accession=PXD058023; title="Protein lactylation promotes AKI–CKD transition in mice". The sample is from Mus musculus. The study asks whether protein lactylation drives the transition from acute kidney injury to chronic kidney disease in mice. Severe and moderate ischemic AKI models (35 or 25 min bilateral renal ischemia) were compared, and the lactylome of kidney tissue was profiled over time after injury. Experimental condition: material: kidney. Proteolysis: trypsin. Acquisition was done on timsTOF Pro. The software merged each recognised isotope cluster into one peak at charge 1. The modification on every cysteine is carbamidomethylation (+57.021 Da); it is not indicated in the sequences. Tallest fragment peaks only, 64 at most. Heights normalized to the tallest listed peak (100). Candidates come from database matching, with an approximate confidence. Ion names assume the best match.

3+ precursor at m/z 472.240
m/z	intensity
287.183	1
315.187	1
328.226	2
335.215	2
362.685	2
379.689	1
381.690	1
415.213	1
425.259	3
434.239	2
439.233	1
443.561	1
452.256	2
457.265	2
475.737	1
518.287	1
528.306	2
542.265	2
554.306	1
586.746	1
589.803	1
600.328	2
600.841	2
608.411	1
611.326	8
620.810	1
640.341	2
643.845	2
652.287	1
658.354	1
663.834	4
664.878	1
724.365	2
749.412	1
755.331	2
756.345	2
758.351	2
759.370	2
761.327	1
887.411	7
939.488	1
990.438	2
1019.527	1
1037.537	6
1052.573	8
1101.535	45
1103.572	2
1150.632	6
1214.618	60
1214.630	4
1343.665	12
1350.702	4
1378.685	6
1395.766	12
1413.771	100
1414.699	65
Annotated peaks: y3 +IHR (425.26); y4 +E (554.31); y5 +G (611.33); y6 +M[Oxidation] (758.35); y6^2+ (379.69); y7 +E (887.41); y8 +K[hydroxyisobutyryl] (1101.54); y9 +I (1214.62); y10 +E (1343.67); b4 (528.31); b8 (990.44); b10^2+ +IH (620.81); y8-64 (1037.54); y8-18^2+ (542.27); y10-17^2+ (663.83); precursor (1414.70); internal-EIK[hydroxyisobutyryl] (457.27)
Peptide call: AEIK[hydroxyisobutyryl]EM[Oxidation]GEIHR
ID confidence: good, 90%
Modifications: hydroxyisobutyrylation on K4 and oxidation on M6; Elemental formula: C59H99N17O21S; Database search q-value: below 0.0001; Measured neutral mass: 1413.698 Da; Order not fixed by the main ion series: I9-H10